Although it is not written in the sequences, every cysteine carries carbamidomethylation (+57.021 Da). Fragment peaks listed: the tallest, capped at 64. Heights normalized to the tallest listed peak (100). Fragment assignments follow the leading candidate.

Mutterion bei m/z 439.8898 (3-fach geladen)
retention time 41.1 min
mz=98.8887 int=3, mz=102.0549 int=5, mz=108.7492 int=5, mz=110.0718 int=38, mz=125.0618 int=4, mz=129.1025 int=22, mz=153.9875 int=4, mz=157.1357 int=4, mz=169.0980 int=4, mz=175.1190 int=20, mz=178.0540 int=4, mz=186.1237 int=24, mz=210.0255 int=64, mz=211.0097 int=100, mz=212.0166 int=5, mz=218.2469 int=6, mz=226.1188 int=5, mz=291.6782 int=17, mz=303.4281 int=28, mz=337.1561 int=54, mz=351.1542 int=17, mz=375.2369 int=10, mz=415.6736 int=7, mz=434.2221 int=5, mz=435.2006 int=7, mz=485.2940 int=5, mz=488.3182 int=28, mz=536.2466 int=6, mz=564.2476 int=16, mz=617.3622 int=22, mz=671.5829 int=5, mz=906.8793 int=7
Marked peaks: 102.05 is immonium E, 110.07 is immonium H, 175.12 is y1, 351.15 is b5 2+, 375.24 is y3, 415.67 is b6 2+, 434.22 is p-NH3 3+, 435.20 is b3, 488.32 is y4, 536.25 is a4, 564.25 is b4, 617.36 is y5
Best hit: YRDEHEITVR, probability 0.99
Chemical formula: C56H88N18O19; Calculated mass: 1316.6473 Da; Share of listed intensity explained: 33%; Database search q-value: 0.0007; Measured neutral mass: 1316.648 Da

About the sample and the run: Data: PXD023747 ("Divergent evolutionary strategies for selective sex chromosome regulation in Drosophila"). The sample is from Drosophila virilis. Recorded for this sample: treatment: FLAG pull-down of MSL2vir-FLAG; extract: anti-FLAG affinity purification, on-bead tryptic digest. Digestion protease: trypsin. Precursors were fragmented using HCD; instrument: Q Exactive HF.